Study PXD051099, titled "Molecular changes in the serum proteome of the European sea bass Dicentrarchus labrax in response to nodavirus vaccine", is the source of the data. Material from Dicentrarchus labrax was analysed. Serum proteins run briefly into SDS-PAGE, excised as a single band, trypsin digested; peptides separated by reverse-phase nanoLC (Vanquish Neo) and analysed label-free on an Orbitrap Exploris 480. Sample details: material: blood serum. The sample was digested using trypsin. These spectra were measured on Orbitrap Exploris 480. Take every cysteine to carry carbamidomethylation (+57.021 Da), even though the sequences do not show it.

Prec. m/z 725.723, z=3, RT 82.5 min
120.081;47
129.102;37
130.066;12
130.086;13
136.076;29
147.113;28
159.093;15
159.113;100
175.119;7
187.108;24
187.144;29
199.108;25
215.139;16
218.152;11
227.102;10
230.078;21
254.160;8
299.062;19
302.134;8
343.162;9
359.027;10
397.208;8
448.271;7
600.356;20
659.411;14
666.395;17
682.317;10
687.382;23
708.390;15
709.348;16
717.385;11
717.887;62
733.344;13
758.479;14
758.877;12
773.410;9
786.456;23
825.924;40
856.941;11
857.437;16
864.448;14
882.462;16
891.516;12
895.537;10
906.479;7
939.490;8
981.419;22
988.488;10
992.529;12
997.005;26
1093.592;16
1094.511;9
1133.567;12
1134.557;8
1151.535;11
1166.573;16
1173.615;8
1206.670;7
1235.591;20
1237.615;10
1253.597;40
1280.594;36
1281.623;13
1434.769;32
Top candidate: RYPCGVWTLFHVLTVQAK
Match probability: 90%
Mods: only the fixed ones
Molecular formula: C102H155N27O24S
Calculated mass: 2174.1459 Da
Backbone bonds with an ion: 7 of 17
Protein: Sulfhydryl oxidase (qsox1, A0A8C4HSY1)
Organism: Dicentrarchus labrax
Order taken from the database: R1-V6, W7-L9, L13-Q16
Interpreted peaks: 147.113: y1 +K; 218.152: y2 +A; 659.411: y6; 758.479: y7 +V; 895.537: y8 +H; 448.271: y8^2; 733.344: b6; 1133.567: b9 +WTL; 709.348: b11^2 +FH; 758.877: b12^2 +V; 129.102: y1-18; 130.086: y1-17; 856.941: b14-18^2; 857.437: b14-17^2; 906.479: b15-18^2; 120.081: imm(F); 136.076: imm(Y); 159.093: imm(W)